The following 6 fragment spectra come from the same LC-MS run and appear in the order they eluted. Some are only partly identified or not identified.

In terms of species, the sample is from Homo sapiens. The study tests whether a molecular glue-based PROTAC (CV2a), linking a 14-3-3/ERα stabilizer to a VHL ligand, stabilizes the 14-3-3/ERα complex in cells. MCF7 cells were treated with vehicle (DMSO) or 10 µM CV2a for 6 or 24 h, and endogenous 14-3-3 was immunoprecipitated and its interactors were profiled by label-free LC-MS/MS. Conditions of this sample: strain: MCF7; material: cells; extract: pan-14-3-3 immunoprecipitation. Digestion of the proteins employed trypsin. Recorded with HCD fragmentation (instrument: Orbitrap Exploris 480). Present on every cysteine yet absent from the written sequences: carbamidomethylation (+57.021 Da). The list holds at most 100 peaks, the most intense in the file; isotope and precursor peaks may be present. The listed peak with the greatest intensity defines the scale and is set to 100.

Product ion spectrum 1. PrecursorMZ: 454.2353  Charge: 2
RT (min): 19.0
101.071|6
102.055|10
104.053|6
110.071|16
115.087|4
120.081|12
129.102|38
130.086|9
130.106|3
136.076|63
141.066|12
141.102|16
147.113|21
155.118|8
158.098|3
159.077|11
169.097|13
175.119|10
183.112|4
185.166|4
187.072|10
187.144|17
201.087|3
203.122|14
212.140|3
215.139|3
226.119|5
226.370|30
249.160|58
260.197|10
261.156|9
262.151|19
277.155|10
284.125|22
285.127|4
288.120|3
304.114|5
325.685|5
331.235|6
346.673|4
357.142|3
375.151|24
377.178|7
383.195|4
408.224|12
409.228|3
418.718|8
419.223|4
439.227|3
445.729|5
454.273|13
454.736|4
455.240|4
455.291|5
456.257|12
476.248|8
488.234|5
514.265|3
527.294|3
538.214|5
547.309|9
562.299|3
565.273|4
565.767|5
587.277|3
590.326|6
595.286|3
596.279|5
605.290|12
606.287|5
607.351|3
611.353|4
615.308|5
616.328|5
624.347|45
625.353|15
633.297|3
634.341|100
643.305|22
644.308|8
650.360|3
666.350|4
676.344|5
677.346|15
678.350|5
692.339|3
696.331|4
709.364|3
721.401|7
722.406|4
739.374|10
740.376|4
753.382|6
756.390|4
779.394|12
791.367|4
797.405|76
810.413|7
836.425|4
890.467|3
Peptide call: PADPAPPSR
Match probability: 0.99
Other candidates: none close
Neutral mass: 906.456 Da; Peptide ends: one end was not made by the enzyme; Order taken from the database: none
What each peak is:
y1 175.119
y2 262.151
y4 456.257
y5 527.294
y6 624.347
y7 739.374
y8 810.413
b2 169.097
b3 284.125
y4-NH3 439.227
a2 141.102
b3 M+1 285.127
y6 M+1 625.353
y7 M+1 740.376

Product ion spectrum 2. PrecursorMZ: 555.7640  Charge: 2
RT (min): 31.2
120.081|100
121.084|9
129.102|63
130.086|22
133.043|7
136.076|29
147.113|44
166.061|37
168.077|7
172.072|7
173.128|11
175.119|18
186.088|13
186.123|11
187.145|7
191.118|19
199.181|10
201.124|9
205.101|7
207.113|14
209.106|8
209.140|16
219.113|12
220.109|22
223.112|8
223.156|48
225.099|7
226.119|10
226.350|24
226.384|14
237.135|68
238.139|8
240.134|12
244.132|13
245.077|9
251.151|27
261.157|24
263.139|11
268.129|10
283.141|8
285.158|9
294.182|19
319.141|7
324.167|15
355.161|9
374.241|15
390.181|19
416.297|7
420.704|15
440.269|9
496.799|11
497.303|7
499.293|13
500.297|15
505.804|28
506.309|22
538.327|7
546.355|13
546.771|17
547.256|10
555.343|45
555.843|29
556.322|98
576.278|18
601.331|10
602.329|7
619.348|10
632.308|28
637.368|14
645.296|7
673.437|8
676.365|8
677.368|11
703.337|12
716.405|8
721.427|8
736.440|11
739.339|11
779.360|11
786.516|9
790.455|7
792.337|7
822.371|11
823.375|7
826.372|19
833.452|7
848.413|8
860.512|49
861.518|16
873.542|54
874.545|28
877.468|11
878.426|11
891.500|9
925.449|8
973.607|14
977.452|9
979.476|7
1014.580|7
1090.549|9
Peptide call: QGVSYSVHAY
Match probability: 0.75
Other candidates: another sequence or form [0.25]
Neutral mass: 1109.513 Da
What each peak is:
y3 390.181
y5 576.278
y6 739.339
y7 826.372
y8 925.449
b2 186.088
b3 285.158
b2-H2O 168.077
b3-NH3 268.129
b4-NH3 355.161
b7-H2O 703.337
b8-H2O 2+ 420.704
parent-NH3 2+ 547.256
imm Y 136.076

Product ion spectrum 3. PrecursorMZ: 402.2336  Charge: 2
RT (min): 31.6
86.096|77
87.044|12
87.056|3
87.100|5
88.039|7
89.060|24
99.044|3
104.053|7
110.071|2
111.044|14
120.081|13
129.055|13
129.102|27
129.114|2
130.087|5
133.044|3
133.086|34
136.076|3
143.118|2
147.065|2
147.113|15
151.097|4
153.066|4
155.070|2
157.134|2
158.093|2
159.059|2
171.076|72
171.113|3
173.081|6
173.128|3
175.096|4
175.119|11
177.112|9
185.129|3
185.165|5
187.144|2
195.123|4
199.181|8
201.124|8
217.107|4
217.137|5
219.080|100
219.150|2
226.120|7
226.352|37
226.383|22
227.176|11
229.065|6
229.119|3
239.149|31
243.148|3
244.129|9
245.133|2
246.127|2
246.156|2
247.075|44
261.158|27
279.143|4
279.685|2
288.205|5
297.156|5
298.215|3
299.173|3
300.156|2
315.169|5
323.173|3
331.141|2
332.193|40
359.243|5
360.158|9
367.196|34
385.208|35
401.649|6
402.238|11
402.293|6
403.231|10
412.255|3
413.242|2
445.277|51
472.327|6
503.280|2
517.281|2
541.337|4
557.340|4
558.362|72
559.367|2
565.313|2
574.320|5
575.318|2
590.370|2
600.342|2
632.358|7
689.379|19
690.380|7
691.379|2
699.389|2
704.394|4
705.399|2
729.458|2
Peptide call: LGCLLAR picked at isotope +1
Match probability: 0.80
Other candidates: IGCLLAR picked at isotope +1 [0.05]; another sequence or form [0.15]
Neutral mass: 802.453 Da (M+1 peak)
What each peak is, taking the likeliest candidate:
y1 175.119
y2 246.156
y3 359.243
y4 472.327
y5 632.358
y6 689.379
b2 171.113
b3 331.141
y1-NH3 158.093
a2 143.118
imm L/I 86.096
imm R 129.114
imm C(cam) 133.044
imm L/I M+1 87.100
y6 M+1 690.380
y6 M+2 691.379

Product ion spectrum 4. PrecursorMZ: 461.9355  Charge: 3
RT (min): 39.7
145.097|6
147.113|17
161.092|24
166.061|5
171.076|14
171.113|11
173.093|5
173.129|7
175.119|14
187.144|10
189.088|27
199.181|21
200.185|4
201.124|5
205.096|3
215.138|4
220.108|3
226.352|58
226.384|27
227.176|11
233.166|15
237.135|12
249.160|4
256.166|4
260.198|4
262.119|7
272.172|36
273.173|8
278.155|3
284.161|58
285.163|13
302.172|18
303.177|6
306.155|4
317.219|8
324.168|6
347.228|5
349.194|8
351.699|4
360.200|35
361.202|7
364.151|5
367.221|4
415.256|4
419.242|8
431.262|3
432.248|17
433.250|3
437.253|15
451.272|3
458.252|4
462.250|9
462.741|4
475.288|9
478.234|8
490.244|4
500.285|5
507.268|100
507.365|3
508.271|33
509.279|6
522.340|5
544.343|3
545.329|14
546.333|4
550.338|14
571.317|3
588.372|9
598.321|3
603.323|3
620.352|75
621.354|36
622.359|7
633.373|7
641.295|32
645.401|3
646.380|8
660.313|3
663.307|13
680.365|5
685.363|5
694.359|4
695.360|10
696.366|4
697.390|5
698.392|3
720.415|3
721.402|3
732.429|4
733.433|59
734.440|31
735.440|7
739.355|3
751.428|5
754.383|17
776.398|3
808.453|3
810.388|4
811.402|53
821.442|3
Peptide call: VHSLLTSTIN[+0.9840]GIK
Match probability: 0.90
Other candidates: none close
Neutral mass: 1382.785 Da; Order taken from the database: V1-H2, T6-S7
What each peak is:
y1 147.113
y2 260.198
y3 317.219
y4 432.248
y5 545.329
y6 646.380
b2 237.135
b3 324.168
b4 437.253
b5 550.338
b3-H2O 306.155
b4-H2O 419.242
b6-H2O 633.373
b7-H2O 720.415
a5 522.340
y4 M+1 433.250
y5 M+1 546.333

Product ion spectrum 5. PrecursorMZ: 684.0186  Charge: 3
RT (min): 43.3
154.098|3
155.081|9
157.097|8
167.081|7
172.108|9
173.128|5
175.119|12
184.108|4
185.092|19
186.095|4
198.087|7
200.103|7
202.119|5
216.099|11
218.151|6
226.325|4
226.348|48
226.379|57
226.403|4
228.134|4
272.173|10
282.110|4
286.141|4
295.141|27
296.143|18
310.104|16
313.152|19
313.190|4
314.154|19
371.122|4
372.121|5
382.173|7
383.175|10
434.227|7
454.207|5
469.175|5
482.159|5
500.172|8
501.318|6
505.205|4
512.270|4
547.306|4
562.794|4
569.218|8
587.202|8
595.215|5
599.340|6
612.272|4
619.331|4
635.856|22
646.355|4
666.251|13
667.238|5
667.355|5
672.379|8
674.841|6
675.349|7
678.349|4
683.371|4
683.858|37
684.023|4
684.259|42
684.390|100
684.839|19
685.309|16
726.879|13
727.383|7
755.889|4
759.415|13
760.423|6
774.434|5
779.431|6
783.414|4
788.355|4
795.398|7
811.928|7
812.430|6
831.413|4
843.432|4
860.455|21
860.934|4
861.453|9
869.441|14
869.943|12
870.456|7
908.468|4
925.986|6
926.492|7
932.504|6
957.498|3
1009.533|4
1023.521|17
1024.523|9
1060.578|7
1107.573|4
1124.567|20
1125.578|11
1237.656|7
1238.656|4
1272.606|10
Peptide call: QALN[+0.9840]GLSQLTYTSGNPTKR
Match probability: 0.90
Other candidates: none close
Neutral mass: 2049.034 Da; Order taken from the database: Q1-A2, S7-Q8, G14-N15, P16-K18
What each peak is:
y1 175.119
y4 501.318
y6 672.379
y7 759.415
y8 860.455
y9 1023.521
y9 2+ 512.270
y10 1124.567
y10 2+ 562.794
y11 1237.656
y11 2+ 619.331
y13 2+ 726.879
y14 2+ 783.414
y15 2+ 811.928
y16 2+ 869.441
y17 2+ 925.986
b2 200.103
b3 313.190
y8-NH3 843.432
y12-NH3 2+ 674.841
y16-NH3 2+ 860.934
b8-H2O 795.398
b9-H2O 908.468
b10-H2O 1009.533
a2 172.108
parent-NH3 3+ 678.349
parent 3+ 684.023
int. LN[+0.9840]G 286.141
int. NPT-H2O 295.141
int. NPT 313.152
y13 2+ M+1 727.383
y7 M+1 760.423
y15 2+ M+1 812.430
y8 M+1 861.453
y16 2+ M+1 869.943
y17 2+ M+1 926.492
y9 M+1 1024.523
y10 M+1 1125.578
y11 M+1 1238.656

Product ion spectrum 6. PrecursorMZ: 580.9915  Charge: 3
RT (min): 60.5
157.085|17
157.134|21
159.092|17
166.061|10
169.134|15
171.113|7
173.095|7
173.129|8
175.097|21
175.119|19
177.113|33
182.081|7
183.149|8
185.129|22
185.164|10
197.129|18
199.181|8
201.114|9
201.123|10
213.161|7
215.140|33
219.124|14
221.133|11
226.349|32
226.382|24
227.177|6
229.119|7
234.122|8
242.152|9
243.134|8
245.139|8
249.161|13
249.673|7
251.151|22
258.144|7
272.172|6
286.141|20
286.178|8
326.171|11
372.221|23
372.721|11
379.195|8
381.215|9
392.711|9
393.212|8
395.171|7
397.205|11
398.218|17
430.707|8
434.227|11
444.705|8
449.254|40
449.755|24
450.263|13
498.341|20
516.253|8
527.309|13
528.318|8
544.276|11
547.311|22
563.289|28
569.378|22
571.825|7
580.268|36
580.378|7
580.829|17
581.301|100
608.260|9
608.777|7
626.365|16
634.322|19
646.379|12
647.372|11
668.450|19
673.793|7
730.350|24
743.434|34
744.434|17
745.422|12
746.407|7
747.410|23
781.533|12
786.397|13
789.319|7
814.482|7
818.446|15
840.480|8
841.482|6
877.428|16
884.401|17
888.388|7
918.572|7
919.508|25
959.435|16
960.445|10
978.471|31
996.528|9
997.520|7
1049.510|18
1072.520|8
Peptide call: CYLHTNVALVAPLLR picked at isotope +1
Match probability: 0.75
Other candidates: another sequence or form [0.25]
Neutral mass: 1739.953 Da (M+1 peak)
What each peak is:
y1 175.119
y4 498.341
y4 2+ 249.673
y5 569.378
y6 668.450
y7 781.533
b6 789.319
b6 2+ 395.171
b7 888.388
b7 2+ 444.705
b8 959.435
b9 1072.520
b8 M+1 960.445